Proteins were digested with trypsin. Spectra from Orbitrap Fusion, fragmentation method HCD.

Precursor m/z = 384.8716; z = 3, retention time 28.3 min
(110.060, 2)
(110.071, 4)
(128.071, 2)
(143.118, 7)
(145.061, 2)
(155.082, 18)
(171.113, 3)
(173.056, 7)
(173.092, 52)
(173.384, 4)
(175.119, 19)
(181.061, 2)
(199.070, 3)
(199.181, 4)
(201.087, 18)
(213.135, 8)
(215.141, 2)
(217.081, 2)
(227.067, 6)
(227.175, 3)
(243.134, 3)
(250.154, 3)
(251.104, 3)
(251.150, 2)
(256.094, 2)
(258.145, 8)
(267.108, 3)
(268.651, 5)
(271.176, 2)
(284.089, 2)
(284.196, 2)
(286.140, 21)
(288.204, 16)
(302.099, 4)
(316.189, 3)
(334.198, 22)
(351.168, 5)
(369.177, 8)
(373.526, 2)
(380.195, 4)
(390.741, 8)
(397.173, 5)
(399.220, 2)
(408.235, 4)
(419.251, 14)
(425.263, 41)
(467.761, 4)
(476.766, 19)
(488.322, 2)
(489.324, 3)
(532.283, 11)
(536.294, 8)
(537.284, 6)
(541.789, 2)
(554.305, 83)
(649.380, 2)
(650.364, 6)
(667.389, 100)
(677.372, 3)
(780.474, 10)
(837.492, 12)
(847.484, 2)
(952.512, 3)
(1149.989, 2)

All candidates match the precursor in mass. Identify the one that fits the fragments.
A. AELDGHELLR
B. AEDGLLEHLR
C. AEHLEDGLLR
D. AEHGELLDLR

B, which is AEDGLLEHLR. b and y ions that find a matching peak: 7 for A, 13 for B, 6 for C and 6 for D.

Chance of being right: 0.99
Peak identities: 110.071: imm. H, 143.118: internal-GL-CO, 145.061: internal-DG-CO, 171.113: internal-GL, 173.056: internal-DG, 173.092: a2+, 175.119: y1+, 199.181: internal-LL-CO, 201.087: b2+, 213.135: y3++, 215.141: internal-LE-CO, 227.175: internal-LL, 243.134: internal-LE, 251.150: internal-HL, 267.108: internal-EH, 268.651: y4-H2O++, 271.176: y2-NH3+, 284.089: internal-EDG-H2O, 284.196: internal-GLL, 286.140: internal-DGL, 288.204: y2+, 302.099: internal-EDG, 334.198: y5++, 380.195: internal-LEH, 390.741: y6++, 408.235: y3-NH3+, 419.251: y7++, 425.263: y3+, 467.761: y8-H2O++, 476.766: y8++, 532.283: y9-H2O++, 536.294: y4-H2O+, 537.284: y4-NH3+, 554.305: y4+, 649.380: y5-H2O+, 650.364: y5-NH3+, 667.389: y5+, 780.474: y6+, 837.492: y7+